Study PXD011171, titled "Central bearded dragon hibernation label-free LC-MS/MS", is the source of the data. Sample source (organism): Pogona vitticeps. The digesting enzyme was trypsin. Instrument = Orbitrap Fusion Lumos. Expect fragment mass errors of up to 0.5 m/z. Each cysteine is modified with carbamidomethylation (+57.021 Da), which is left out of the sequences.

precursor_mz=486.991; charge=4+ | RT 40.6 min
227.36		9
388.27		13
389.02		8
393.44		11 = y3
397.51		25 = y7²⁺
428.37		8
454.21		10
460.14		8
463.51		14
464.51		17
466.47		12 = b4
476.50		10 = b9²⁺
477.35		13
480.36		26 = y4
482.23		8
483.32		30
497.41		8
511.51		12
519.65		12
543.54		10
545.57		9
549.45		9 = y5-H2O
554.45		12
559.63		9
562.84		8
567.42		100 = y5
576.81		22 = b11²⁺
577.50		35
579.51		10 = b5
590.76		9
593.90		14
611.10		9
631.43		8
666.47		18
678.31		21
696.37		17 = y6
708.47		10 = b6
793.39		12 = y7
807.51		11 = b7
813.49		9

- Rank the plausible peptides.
  SKHLLEVGSSNPESSMSR
Est. probability: 99%

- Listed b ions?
  b4, b5, b6, b7, b9 and b11.

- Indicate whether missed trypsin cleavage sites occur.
  1, C-terminal to K2.